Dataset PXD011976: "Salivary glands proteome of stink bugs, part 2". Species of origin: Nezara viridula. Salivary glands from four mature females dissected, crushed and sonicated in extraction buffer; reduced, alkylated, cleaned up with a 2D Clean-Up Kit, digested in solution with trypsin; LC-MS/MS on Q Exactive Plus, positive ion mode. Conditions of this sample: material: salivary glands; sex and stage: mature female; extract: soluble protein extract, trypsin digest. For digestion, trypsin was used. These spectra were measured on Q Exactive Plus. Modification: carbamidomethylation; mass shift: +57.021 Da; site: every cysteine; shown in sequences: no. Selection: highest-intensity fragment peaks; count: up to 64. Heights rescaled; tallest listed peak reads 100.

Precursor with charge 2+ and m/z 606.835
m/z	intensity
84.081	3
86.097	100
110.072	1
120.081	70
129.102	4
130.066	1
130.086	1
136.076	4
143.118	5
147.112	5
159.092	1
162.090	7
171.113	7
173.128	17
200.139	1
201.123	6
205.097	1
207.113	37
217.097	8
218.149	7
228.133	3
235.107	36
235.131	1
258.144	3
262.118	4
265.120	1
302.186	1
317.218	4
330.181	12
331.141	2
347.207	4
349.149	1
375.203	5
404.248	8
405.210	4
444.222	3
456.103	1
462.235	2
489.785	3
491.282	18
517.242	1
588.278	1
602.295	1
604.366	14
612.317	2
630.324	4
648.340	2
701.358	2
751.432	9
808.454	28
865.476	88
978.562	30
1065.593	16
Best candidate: FSIGGFISSVAK (0.99)
Modified residues: none; Molecular formula: C57H89N13O16; Monoisotopic mass: 1211.6550 Da; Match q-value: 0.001
Peak assignments:
K-17 immonium: 84.081
L/I immonium: 86.097
F immonium: 120.081
y1-18: 129.102
y1-17: 130.086
IG-28 internal: 143.118
y1: 147.112
IG internal: 171.113
y2-18: 200.139
y2-17: 201.123
GF internal: 205.097
a2: 207.113
b2-18: 217.097
y2: 218.149
IGG internal: 228.133
b2: 235.107
SIG internal: 258.144
GGF internal: 262.118
y3: 317.218
b3-18: 330.181
IGGF internal: 375.203
y4: 404.248
b4: 405.210
b5-18: 444.222
b5: 462.235
y10^2: 489.785
y5: 491.282
y6: 604.366
y7: 751.432
y8: 808.454
y9: 865.476
y10: 978.562
y11: 1065.593